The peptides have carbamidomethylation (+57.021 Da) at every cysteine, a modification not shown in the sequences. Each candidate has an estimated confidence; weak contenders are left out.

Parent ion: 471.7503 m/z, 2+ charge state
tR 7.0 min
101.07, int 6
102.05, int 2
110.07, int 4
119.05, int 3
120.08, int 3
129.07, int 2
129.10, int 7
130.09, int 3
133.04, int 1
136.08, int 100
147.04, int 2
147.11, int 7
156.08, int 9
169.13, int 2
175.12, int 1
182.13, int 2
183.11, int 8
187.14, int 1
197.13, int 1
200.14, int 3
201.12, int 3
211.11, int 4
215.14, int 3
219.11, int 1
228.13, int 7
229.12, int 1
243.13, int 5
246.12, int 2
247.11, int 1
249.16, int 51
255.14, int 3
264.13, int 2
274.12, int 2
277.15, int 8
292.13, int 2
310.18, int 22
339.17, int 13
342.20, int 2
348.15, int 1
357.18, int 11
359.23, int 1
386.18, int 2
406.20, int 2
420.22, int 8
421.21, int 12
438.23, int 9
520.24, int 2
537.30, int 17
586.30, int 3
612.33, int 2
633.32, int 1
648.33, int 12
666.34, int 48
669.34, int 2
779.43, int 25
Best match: YLEVQYK [0.90]
Modifications: none
Elemental formula: C45H67N9O13
Theoretical neutral mass: 941.4858 Da
Matched intensity: 87%
Cleavages seen: 6 of 6
Stretches of unproven order: none
Assignments: 101.07 = imm(Q), 102.05 = imm(E), 129.10 = y1-H2O, 130.09 = y1-NH3, 136.08 = imm(Y), 147.11 = y1, 200.14 = internal VQ-CO, 201.12 = internal EV-CO, 211.11 = internal EV-H2O, 215.14 = internal LE-CO, 228.13 = internal VQ, 229.12 = internal EV, 243.13 = internal LE, 249.16 = a2, 264.13 = internal QY-CO, 277.15 = b2, 292.13 = internal QY, 310.18 = y2, 339.17 = internal EVQ-H2O, 342.20 = internal LEV, 357.18 = internal EVQ, 406.20 = b3, 420.22 = y3-H2O, 421.21 = y3-NH3, 438.23 = y3, 520.24 = internal EVQY, 537.30 = y4, 633.32 = b5, 648.33 = y5-H2O, 666.34 = y5, 779.43 = y6

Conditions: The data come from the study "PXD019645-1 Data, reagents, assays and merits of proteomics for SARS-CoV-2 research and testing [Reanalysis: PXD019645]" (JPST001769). Proteins were digested with trypsin. Measurements were performed with Orbitrap Fusion Lumos as the instrument.